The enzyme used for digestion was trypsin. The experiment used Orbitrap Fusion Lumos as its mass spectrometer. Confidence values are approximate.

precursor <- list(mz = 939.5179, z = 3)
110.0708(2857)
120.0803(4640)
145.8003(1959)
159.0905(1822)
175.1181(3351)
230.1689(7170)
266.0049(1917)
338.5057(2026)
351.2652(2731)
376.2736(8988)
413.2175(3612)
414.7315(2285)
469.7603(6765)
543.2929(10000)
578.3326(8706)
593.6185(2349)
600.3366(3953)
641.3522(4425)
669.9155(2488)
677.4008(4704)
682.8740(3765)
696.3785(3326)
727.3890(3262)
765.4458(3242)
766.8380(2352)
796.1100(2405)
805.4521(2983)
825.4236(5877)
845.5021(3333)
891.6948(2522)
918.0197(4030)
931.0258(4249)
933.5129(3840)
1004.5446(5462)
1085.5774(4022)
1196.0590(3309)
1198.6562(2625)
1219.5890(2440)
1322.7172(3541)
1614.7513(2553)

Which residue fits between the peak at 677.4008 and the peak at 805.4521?
The match is glutamine (Q): gap 128.0513, residue mass 128.0586.

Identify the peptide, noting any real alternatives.
[TMT6plex]-HITDEIFLTTAEVIAQQVSDK[TMT6plex] (prob. 0.99)

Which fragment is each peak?
110.0708 Imm-H, 120.0803 Imm-F, 230.1689 intact tag, 376.2736 y(1), 413.2175 b(5)++, 469.7603 b(6)++, 543.2929 b(7)++, 578.3326 y(3), 600.3366 y(9)-NH3++, 641.3522 b(9)-H2O++, 677.4008 y(4), 696.3785 b(4), 727.3890 b(11)-H2O++, 805.4521 y(5), 825.4236 b(5), 931.0258 y(15)-H2O++, 933.5129 y(6), 1004.5446 y(7), 1085.5774 b(7), 1198.6562 b(8)

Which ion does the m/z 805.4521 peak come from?
That's y(5) at m/z 805.4521, in other words the last 5 residues (QVSDK), charge 1+.

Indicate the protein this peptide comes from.
Malic enzyme (ME1, A0ABI7X4M8), residues 484 to 504.

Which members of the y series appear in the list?
y1, y3, y4, y5, y6 and y7.